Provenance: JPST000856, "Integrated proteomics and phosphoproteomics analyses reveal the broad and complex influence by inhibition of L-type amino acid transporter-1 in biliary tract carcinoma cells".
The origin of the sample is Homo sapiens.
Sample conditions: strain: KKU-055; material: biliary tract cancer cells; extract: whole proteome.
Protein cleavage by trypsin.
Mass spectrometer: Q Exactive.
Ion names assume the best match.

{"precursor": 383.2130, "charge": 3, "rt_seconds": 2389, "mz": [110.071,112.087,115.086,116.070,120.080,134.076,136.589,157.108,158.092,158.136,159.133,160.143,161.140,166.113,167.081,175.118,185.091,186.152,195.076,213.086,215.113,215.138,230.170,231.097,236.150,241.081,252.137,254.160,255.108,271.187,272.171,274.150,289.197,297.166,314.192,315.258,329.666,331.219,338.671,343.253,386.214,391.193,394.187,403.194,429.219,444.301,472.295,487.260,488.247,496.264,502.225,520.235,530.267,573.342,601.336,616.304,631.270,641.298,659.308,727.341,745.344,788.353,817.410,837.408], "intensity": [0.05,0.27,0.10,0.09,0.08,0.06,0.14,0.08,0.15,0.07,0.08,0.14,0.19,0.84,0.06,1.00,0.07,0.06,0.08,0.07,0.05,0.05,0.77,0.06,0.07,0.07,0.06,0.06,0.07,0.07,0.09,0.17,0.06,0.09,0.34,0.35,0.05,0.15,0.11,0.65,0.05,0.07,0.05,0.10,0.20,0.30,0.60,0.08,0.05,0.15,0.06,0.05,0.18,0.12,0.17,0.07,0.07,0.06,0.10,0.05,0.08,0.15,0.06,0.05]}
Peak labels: 175.12 (y1), 331.22 (y2), 166.11 (y2^2), 274.15 (y4^2), 338.67 (y5^2), 403.19 (y6^2), 343.25 (b1), 472.30 (b2), 601.34 (b3), 817.41 (b5), 487.26 (b6^2), 157.11 (y1-H2O), 158.09 (y1-NH3), 314.19 (y2-NH3), 429.22 (y3-NH3), 215.11 (y3-NH3^2), 530.27 (y4-NH3), 659.31 (y5-NH3), 329.67 (y5-H2O^2), 788.35 (y6-NH3), 394.19 (y6-H2O^2), 315.26 (a1), 444.30 (a2), 573.34 (a3), 213.09 (internal ET-H2O), 231.10 (internal ET), 502.23 (internal ETDR), 112.09 (imm R-NH3), 230.17 (cleaved tag)
Leading candidate: [TMT6plex]-LEETDRR
Match probability: 0.99
Mods: a TMT 6/10/11-plex tag on the N-terminus
Formula: C44[13C]4H83N14[15N]O17
Theoretical neutral mass: 1146.6196 Da
Mass error: -2.1 ppm
Intensity explained: 73%
Cleavages seen: 5 of 6
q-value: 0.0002
Source protein: Glutamine--tRNA ligase (QARS1, P47897)
Stretches of unproven order: T4-D5